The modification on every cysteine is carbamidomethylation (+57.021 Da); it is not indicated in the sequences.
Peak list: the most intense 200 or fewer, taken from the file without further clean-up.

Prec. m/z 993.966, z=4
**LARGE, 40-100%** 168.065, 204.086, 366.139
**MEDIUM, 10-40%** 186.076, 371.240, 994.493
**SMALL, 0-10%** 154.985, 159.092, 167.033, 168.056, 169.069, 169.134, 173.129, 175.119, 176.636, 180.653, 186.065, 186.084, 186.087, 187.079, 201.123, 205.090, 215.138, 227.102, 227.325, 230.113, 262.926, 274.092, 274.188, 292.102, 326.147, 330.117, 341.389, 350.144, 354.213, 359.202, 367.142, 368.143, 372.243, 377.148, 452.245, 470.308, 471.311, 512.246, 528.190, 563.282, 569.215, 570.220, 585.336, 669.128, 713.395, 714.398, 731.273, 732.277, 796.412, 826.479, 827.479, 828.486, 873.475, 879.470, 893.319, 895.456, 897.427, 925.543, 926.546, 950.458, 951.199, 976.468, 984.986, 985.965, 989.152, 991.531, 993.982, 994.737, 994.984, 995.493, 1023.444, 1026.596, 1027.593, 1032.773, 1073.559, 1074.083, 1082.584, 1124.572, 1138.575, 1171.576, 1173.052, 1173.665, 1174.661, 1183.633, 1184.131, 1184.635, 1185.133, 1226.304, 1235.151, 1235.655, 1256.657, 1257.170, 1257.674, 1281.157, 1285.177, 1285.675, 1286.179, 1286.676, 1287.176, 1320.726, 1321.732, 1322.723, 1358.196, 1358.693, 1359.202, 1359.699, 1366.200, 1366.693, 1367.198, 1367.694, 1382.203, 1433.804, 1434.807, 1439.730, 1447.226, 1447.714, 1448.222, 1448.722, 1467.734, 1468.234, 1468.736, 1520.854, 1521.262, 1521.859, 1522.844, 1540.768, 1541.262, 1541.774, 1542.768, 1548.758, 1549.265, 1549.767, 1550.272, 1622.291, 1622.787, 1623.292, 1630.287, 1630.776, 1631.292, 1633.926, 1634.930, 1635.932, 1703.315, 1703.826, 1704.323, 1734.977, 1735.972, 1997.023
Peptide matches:
1. VSNQTLSLFFTVLQDVPVR, glycosylated (about 1810 Da of glycan, composition uncertain) | 90%
Peak annotations: y1 = 175.119, y3 = 371.240, y4 = 470.308, y5 = 585.336, y6 = 713.395, y7 = 826.479, y8 = 925.543, y9 = 1026.596, y10 = 1173.665, y11 = 1320.726, y12 = 1433.804, y13 = 1520.854, y15 = 1734.977, HexNAc-2H2O oxonium = 168.065, HexNAc-H2O oxonium = 186.076, HexNAc oxonium = 204.086, HexHexNAc oxonium = 366.139, Hex2HexNAc oxonium = 528.190, Y1++ = 1183.633, Y2++ = 1285.177, Y2+Fuc++ = 1358.196, Y3++ = 1366.200, Y4++ = 1447.226, int. LS-CO = 173.129, int. LS = 201.123, int. TL = 215.138, int. QT = 230.113, HexNAc-2H2O oxonium M+1 = 169.069, HexNAc-H2O oxonium M+1 = 187.079, HexNAc oxonium M+1 = 205.090, HexHexNAc oxonium M+1 = 367.142, HexHexNAc oxonium M+2 = 368.143, y3 M+1 = 372.243, y4 M+1 = 471.311, y6 M+1 = 714.398, y7 M+1 = 827.479, y7 M+2 = 828.486, y8 M+1 = 926.546, y9 M+1 = 1027.593, y10 M+1 = 1174.661, Y1++ M+1 = 1184.131, Y1++ M+2 = 1184.635, Y1++ M+3 = 1185.133, Y2++ M+1 = 1285.675, Y2++ M+2 = 1286.179, Y2++ M+3 = 1286.676, y11 M+1 = 1321.732, Y2+Fuc++ M+1 = 1358.693, Y2+Fuc++ M+2 = 1359.202, Y2+Fuc++ M+3 = 1359.699, Y3++ M+1 = 1366.693, Y3++ M+2 = 1367.198, Y3++ M+3 = 1367.694, y12 M+1 = 1434.807, y13 M+1 = 1521.859, y15 M+1 = 1735.972

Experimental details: The sample: material: plasma. Proteins were cut into peptides with trypsin. Ions fragmented via HCD.